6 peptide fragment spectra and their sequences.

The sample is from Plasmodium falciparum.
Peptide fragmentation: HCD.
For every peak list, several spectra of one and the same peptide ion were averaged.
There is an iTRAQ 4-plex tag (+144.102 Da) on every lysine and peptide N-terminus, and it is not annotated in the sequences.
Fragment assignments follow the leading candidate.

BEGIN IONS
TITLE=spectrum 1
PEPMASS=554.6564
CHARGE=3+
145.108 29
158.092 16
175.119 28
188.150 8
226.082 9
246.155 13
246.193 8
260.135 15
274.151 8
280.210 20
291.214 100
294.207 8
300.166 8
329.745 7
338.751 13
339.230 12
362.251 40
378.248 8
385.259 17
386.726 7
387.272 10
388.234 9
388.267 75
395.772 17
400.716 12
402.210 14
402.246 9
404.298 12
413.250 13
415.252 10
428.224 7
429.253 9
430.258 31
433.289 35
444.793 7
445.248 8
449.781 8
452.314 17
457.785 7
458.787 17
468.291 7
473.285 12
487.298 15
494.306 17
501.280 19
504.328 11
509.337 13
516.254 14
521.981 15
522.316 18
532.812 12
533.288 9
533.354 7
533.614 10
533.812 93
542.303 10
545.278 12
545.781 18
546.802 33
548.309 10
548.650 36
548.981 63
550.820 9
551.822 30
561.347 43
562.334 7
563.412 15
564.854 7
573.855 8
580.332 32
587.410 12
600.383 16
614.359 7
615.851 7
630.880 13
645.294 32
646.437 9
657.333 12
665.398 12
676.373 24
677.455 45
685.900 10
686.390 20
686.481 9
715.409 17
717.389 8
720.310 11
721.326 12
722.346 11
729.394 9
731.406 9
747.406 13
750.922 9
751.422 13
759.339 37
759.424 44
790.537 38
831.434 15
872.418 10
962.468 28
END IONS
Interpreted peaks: 291.214 y_1 +K; 563.412 y_2 +K; 677.455 y_3 +N; 339.230 y_3++; 790.537 y_4 +L; 395.772 y_4++; 452.314 y_5++ +I; 509.337 y_6++ +N; 573.855 y_7++ +E; 630.880 y_8++ +N; 274.151 b_1 +E; 402.210 b_2 +Q; 516.254 b_3 +N; 645.294 b_4 +E; 759.339 b_5 +N; 872.418 b_6 +I; 564.854 y_7-H2O++; 685.900 y_9-H2O++; 246.155 a_1; 548.650 precursor-H2O+++; 548.981 precursor-NH3+++; 145.108 whole tag
Peptide call: EQNENILNKK
Reliability: firm
Cleavages seen: 9 of 9

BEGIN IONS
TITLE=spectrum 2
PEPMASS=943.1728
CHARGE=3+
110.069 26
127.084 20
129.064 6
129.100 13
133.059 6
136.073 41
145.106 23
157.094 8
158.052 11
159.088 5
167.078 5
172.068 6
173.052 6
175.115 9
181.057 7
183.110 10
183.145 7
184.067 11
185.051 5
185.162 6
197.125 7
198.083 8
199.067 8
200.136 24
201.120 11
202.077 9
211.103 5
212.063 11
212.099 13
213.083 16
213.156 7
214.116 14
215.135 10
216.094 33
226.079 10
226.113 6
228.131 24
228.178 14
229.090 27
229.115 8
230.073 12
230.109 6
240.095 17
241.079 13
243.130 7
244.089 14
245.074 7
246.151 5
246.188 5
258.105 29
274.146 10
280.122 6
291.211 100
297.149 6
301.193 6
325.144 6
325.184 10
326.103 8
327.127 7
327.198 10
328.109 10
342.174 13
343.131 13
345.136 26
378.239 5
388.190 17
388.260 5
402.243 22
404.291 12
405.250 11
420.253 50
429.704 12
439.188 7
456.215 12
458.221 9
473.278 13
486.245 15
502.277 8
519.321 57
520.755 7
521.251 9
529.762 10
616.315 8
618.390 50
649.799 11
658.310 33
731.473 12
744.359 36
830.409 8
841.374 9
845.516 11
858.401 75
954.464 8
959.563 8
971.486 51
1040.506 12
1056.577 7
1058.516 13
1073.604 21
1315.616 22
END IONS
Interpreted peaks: 291.211 y_1 +K; 420.253 y_2 +E; 519.321 y_3 +V; 618.390 y_4 +V; 731.473 y_5 +I; 845.516 y_6 +N; 959.563 y_7 +N; 1073.604 y_8 +N; 274.146 b_1 +E; 388.190 b_2 +N; 744.359 b_5 +LNE; 858.401 b_6 +N; 971.486 b_7 +I; 1058.516 b_8 +S; 1315.616 b_10 +QE; 402.243 y_2-H2O; 1056.577 y_8-NH3; 841.374 b_6-NH3; 954.464 b_7-NH3; 1040.506 b_8-H2O; 473.278 a_3; 830.409 a_6; 183.110 internal IS-H2O; 185.162 internal IV-CO; 198.083 internal SQ-H2O; 200.136 internal NL-CO; 201.120 internal IS; 211.103 internal VE-H2O; 213.156 internal IV; 214.116 internal VN; 215.135 internal EI-CO; 216.094 internal SQ; 226.079 internal NE-H2O; 228.131 internal NL; 229.090 internal NN; 229.115 internal VE; 230.109 internal QE-CO; 240.095 internal QE-H2O; 243.130 internal EI; 244.089 internal NE; 258.105 internal QE; 327.127 internal SQE-H2O; 327.198 internal IVN; 342.174 internal NLN; 343.131 internal NNN; 345.136 internal SQE; 456.215 internal NINN; 458.221 internal ISQE; 145.106 whole tag
Peptide call: ENLNENISQEIVNINNNIVVEK
Reliability: firm
Cleavages seen: 15 of 21

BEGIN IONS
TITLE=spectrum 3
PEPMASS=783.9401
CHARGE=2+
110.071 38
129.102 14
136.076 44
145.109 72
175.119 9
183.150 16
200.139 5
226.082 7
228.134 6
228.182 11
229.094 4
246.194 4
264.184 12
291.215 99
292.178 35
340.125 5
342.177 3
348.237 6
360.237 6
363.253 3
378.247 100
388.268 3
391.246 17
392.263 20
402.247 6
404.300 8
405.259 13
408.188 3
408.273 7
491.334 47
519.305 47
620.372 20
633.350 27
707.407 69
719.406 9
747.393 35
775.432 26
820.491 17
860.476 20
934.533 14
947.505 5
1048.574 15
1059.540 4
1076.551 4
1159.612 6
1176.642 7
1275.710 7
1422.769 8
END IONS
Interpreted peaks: 291.215 y_1 +K; 378.247 y_2 +S; 491.334 y_3 +I; 620.372 y_4 +E; 707.407 y_5 +S; 820.491 y_6 +I; 934.533 y_7 +N; 1048.574 y_8 +N; 1176.642 y_9 +Q; 1275.710 y_10 +V; 292.178 b_1 +F; 391.246 b_2 +V; 519.305 b_3 +Q; 633.350 b_4 +N; 747.393 b_5 +N; 860.476 b_6 +I; 947.505 b_7 +S; 1076.551 b_8 +E; 360.237 y_2-H2O; 1159.612 y_9-NH3; 264.184 a_1; 363.253 a_2; 719.406 a_5; 775.432 precursor-NH3++; 200.139 internal VQ-CO; 228.134 internal VQ; 229.094 internal NN; 342.177 internal VQN; 145.109 whole tag
Peptide call: FVQNNISEISK
Reliability: firm
Cleavages seen: 10 of 10

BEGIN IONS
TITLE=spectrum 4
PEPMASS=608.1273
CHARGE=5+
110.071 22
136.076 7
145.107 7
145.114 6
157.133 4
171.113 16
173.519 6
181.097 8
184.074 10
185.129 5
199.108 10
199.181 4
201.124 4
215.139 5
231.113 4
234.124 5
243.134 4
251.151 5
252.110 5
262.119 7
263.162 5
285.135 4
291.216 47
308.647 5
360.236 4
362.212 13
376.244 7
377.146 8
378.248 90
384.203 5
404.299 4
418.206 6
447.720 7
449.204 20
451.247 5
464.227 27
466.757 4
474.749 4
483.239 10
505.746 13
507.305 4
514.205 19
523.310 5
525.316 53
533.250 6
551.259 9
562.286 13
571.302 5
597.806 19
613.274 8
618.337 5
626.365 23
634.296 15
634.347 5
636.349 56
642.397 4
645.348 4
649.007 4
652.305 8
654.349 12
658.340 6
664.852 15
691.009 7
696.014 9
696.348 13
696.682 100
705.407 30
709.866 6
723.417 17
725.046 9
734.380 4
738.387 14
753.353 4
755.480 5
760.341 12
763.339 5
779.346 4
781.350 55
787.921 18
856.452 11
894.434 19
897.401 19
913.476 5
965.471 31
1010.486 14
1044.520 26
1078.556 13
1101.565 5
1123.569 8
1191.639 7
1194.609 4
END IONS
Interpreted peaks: 291.216 y_1 +K; 378.248 y_2 +S; 525.316 y_3 +F; 263.162 y_3++; 626.365 y_4 +T; 723.417 y_5 +P; 362.212 y_5++; 464.227 b_3 +FGD; 551.259 b_4 +S; 652.305 b_5 +T; 781.350 b_6 +E; 894.434 b_7 +L; 965.471 b_8 +A; 1078.556 b_9 +L; 1191.639 b_10 +L; 664.852 b_11++ +H; 738.387 b_12++ +F; 787.921 b_13++ +V; 856.452 b_14++ +H; 571.302 b_14+++; 913.476 b_15++ +N; 658.340 b_16+++ +F; 1044.520 b_17++ +D; 696.682 b_17+++; 734.380 b_18+++ +I; 360.236 y_2-H2O; 507.305 y_3-H2O; 705.407 y_5-H2O; 533.250 b_4-H2O; 634.296 b_5-H2O; 763.339 b_6-H2O; 753.353 a_6; 157.133 internal LA-CO; 171.113 internal PT-CO; 181.097 internal PT-H2O; 185.129 internal LA; 199.108 internal PT; 215.139 internal EL-CO; 234.124 internal NF-CO; 243.134 internal EL; 251.151 internal LH; 252.110 internal HN; 262.119 internal NF; 285.135 internal HF; 377.146 internal NFD; 384.203 internal HFV; 514.205 internal HNFD; 110.071 immonium H; 145.107 whole tag
Peptide call: FGDSTELALLHFVHNFDILPTFSK
Reliability: firm
Cleavages seen: 21 of 23

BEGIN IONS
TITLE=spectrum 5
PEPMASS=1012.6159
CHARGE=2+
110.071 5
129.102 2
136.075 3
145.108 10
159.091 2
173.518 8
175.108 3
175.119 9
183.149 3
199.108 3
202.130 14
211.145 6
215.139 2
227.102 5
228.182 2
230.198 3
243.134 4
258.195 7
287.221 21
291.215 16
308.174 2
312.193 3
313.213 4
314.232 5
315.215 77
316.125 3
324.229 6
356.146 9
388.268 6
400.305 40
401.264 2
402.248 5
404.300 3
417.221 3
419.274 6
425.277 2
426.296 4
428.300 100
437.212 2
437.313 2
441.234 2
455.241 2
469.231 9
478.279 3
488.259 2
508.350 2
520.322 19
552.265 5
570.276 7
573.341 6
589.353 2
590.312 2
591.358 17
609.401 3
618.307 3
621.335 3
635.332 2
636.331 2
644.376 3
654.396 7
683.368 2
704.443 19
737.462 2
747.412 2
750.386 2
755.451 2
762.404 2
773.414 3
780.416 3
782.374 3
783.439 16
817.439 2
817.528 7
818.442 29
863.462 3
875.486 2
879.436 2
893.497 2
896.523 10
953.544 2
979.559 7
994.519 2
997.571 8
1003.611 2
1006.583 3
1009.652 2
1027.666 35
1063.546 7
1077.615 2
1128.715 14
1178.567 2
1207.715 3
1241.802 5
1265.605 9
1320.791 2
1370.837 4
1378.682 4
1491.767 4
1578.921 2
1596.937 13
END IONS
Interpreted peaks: 291.215 y_1 +K; 419.274 y_2 +Q; 520.322 y_3 +T; 591.358 y_4 +A; 704.443 y_5 +L; 817.528 y_6 +I; 1027.666 y_8 +PL; 1128.715 y_9 +T; 1241.802 y_10 +L; 1370.837 y_11 +E; 1596.937 y_13 +PE; 202.130 b_1 +G; 315.215 b_2 +L; 428.300 b_3 +L; 654.396 b_5 +PE; 783.439 b_6 +E; 896.523 b_7 +L; 997.571 b_8 +T; 1207.715 b_10 +PL; 1320.791 b_11 +I; 401.264 y_2-H2O; 402.248 y_2-NH3; 573.341 y_4-H2O; 1009.652 y_8-H2O; 1578.921 y_13-H2O; 979.559 b_8-H2O; 287.221 a_2; 400.305 a_3; 755.451 a_6; 1003.611 precursor-H2O++; 183.149 internal LP-CO; 199.108 internal TP; 211.145 internal LP; 215.139 internal LT; 227.102 internal PE; 243.134 internal EL; 312.193 internal LTP; 324.229 internal LLP; 356.146 internal PEE; 425.277 internal LTPL; 437.313 internal PLIL; 441.234 internal ELTP; 469.231 internal LPEE; 508.350 internal PLILA; 570.276 internal PEELT; 609.401 internal PLILAT; 145.108 whole tag
Peptide call: GLLPEELTPLILATQK
Reliability: firm
Cleavages seen: 13 of 15

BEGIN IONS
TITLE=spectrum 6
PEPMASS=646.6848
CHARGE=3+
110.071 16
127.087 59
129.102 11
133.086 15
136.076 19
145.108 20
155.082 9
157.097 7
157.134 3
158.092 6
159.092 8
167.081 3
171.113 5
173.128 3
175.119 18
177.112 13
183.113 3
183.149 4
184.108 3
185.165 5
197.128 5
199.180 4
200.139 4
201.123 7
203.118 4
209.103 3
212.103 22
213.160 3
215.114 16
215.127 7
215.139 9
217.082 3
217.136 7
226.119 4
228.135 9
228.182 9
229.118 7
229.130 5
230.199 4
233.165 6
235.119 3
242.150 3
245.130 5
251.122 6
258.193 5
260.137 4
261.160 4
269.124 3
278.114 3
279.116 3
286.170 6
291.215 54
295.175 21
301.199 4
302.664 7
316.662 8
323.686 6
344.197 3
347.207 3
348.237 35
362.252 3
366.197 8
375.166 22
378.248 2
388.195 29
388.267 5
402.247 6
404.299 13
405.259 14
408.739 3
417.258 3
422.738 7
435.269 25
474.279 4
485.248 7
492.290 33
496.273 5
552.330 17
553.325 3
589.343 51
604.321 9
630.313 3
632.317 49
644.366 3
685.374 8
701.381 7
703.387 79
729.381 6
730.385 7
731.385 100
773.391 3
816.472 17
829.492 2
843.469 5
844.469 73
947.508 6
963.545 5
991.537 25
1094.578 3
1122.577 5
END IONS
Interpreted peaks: 291.215 y_1 +K; 348.237 y_2 +G; 435.269 y_3 +S; 492.290 y_4 +G; 589.343 y_5 +P; 295.175 y_5++; 323.686 y_6++ +G; 703.387 y_7 +G; 816.472 y_8 +L; 408.739 y_8++; 947.508 y_9 +M; 1094.578 y_10 +F; 260.137 b_1 +D; 388.195 b_2 +Q; 485.248 b_3 +P; 632.317 b_4 +F; 731.385 b_5 +V; 844.469 b_6 +I; 991.537 b_7 +F; 1122.577 b_8 +M; 417.258 y_3-H2O; 474.279 y_4-H2O; 286.170 y_5-H2O++; 685.374 y_7-H2O; 604.321 a_4; 963.545 a_7; 127.087 internal GP-CO; 155.082 internal GP; 171.113 internal LG; 185.165 internal VI-CO; 212.103 internal GGP; 213.160 internal VI; 217.136 internal PF-CO; 226.119 internal QP; 228.135 internal LGG; 233.165 internal IF-CO; 245.130 internal PF; 251.122 internal FM-CO; 261.160 internal IF; 269.124 internal GGPG; 279.116 internal FM; 344.197 internal PFV; 145.108 whole tag
Peptide call: DQPFVIFMLGGPGSGK
Reliability: firm
Cleavages seen: 15 of 15